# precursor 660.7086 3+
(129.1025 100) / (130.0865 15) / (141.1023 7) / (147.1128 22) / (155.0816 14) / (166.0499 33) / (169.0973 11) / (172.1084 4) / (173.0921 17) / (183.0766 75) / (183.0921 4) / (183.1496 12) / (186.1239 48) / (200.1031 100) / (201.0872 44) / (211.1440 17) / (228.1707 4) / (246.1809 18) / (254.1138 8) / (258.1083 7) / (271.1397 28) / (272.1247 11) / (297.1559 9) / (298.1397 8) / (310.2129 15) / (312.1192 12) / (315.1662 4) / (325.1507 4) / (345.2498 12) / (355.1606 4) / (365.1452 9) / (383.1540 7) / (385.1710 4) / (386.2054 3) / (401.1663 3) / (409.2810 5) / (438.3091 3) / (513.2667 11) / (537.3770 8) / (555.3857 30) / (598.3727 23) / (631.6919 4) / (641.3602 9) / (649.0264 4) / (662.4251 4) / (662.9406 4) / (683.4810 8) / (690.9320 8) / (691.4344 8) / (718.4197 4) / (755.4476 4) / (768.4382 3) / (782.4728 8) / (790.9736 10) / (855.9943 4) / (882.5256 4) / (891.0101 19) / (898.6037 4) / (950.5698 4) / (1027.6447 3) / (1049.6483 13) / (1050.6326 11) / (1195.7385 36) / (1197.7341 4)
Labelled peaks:
147.1128 y1
246.1809 y2
345.2498 y3
555.3857 y5
683.4810 y6
898.6037 y8
1027.6447 y9
1195.7385 y11
598.3727 y11++
662.4251 y12++
690.9320 y13++
755.4476 y14++
790.9736 y15++
891.0101 y17++
200.1031 b2
271.1397 b3
129.1025 y1-H2O
130.0865 y1-NH3
228.1707 y2-H2O
183.0766 b2-NH3
254.1138 b3-NH3
383.1540 b4-NH3
172.1084 a2
141.1023 internal PA-CO
169.0973 internal PA
173.0921 internal AE-CO
183.1496 internal PI-CO
186.1239 internal GK
201.0872 internal AE
211.1440 internal PI
258.1083 internal AEG
272.1247 internal AEA
297.1559 internal EGK-H2O
298.1397 internal PAE
310.2129 internal PIV
315.1662 internal EGK
385.1710 internal PAES
386.2054 internal AEGK
401.1663 internal AEAE
409.2810 internal PIVV
438.3091 internal KPIV
513.2667 internal PAESK
641.3602 internal PAESKK
691.4344 y13++ isotope
Suggested sequence: AQAEAEGKPAESKKPIVVK
Estimated confidence: firm, 99%
Modifications: none | Explained intensity: 84% | Cleavages seen: 14 of 18 | Order not shown by the fragments: A1-Q2, P9-A10, S12-K13, P15-I16

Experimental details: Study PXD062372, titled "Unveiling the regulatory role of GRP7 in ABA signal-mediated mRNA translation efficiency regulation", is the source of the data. Source organism: Arabidopsis thaliana. Recorded for this sample: material: seedlings, 3 days old; strain: Col-0; genotype: pACTIN2::FLAG-eL18y transgenic; extract: anti-FLAG immunoprecipitate; method: in-gel digest, nanoLC-MS/MS Q Exactive. The proteins had been digested by trypsin. MS2 fragmentation method: HCD.